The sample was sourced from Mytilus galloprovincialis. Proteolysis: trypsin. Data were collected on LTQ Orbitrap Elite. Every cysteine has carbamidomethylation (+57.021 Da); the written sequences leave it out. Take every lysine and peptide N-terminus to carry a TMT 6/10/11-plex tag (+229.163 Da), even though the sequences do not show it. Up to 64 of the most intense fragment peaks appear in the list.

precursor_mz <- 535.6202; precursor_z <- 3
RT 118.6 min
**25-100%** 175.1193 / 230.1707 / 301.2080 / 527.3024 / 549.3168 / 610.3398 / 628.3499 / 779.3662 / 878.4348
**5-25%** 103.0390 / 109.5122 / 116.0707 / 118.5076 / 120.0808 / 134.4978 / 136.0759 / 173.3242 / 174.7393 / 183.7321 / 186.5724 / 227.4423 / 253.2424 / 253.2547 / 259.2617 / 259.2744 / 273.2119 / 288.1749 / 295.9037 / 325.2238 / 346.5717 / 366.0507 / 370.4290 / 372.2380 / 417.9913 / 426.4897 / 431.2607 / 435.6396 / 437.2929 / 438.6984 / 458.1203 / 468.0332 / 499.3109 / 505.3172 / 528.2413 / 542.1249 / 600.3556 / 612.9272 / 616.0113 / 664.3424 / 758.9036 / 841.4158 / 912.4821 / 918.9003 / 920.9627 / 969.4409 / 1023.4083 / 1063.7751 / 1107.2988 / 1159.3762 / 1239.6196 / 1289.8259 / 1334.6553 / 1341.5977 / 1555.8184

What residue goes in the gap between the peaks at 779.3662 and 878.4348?
The gap amounts to 99.0686; the matching residue is valine (V) at residue mass 99.0684.

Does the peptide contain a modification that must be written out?
No, none.

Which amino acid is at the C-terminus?
Arginine [R].

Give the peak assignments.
[(175.12, "y1"), (549.32, "y4"), (664.34, "y5"), (779.37, "y6"), (878.43, "y7"), (301.21, "b1"), (527.30, "b3"), (628.35, "b4"), (610.34, "b4-18"), (273.21, "a1"), (499.31, "a3"), (600.36, "a4"), (120.08, "imm. F"), (230.17, "intact tag")]

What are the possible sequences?
APETVVDDNFIR 99%